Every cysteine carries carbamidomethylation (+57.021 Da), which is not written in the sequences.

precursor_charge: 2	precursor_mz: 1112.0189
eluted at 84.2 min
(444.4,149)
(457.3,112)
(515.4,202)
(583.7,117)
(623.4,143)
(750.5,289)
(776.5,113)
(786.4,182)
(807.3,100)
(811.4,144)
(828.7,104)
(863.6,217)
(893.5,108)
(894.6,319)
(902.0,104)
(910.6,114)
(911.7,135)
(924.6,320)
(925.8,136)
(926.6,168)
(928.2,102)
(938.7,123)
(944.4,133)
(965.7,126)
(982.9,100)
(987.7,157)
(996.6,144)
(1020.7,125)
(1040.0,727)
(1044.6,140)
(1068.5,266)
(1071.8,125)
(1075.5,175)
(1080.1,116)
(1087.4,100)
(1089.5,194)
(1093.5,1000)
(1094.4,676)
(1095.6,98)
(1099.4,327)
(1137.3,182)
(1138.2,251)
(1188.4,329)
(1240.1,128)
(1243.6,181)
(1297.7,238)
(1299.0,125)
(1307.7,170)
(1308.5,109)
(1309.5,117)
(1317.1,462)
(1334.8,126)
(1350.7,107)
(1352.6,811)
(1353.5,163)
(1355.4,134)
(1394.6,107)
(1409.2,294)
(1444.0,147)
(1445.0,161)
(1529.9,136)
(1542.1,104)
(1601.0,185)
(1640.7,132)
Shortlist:
1. SGPPANVASSDTNVDEVFFNR | 99%
Molecular formula: C95H143N27O35 | Explained intensity: 16% | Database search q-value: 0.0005 | Protein match: Vacuolar protein sorting-associated protein 35 (VPS35, P34110) | Location: 498-518
Peaks accounted for:
* 1040.0 = y19++
* 1297.7 = b14
* 1601.0 = y14
* 926.6 = y7
* 811.4 = y6
* 623.4 = b7
* 1529.9 = y13
* 1640.7 = b17
* 965.7 = b11-H2O
* 583.7 = y4

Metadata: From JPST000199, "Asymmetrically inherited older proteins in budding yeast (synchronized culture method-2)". Source organism: Saccharomyces cerevisiae. Conditions of this sample: run type: fraction series; material: daughter cells; time: one synchronized cell cycle from virgin G1 cells; fraction: 3. The proteins were cleaved with trypsin. Acquired on LTQ Orbitrap. Fragment m/z values are accurate only to about 0.5.